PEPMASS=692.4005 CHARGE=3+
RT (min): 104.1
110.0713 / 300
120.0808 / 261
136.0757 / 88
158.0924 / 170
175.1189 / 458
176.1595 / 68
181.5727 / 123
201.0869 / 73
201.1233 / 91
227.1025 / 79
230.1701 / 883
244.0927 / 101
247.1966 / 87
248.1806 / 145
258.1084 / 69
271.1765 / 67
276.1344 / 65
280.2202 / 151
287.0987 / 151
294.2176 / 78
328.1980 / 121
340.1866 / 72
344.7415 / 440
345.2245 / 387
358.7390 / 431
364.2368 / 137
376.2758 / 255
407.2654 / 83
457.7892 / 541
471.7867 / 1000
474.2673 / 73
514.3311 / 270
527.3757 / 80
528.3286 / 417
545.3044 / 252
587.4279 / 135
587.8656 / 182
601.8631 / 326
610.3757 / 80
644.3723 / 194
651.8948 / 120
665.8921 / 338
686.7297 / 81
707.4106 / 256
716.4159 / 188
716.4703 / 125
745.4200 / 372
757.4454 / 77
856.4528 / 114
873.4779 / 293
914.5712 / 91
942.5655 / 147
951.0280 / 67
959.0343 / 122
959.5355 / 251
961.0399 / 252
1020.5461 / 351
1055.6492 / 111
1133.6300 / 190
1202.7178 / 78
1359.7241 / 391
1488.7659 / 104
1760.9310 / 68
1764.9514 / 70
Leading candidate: (+229.16)-K(+229.16)EPELFQTVAEGLR
Certainty: 99%
Alternatives: nothing close
Elemental formula: C88[13C]8H157N21[15N]2O27; Backbone bonds with an ion: 12 of 13; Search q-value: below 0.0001; From protein: EH domain-containing protein 1 (Ehd1, Q9WVK4); Position in protein: 13-26; Organism: Mus musculus; Measured neutral mass: 2074.180 Da; Order taken from the database: G12-L13
Fragment matches:
175.1189,y1
345.2245,y3
474.2673,y4
545.3044,y5
644.3723,y6
745.4200,y7
873.4779,y8
1020.5461,y9
1133.6300,y10
1359.7241,y12
1488.7659,y13
587.4279,b1
294.2176,b1²⁺
716.4703,b2
358.7390,b2²⁺
407.2654,b3²⁺
942.5655,b4
471.7867,b4²⁺
1055.6492,b5
528.3286,b5²⁺
1202.7178,b6
601.8631,b6²⁺
665.8921,b7²⁺
716.4159,b8²⁺
158.0924,y1-NH3
271.1765,y2-NH3
328.1980,y3-NH3
856.4528,y8-NH3
707.4106,b8-H2O²⁺
914.5712,a4
686.7297,parent-NH3³⁺
201.0869,internal AE
201.1233,internal TV
227.1025,internal EP
258.1084,internal AEG
276.1344,internal FQ
340.1866,internal PEL
120.0808,imm(F)
230.1701,intact tag

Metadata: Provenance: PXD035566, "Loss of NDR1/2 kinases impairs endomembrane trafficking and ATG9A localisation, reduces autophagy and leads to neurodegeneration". Biological source: Mus musculus. Enzymatic digestion was performed using trypsin. These are HCD spectra acquired on Orbitrap Eclipse.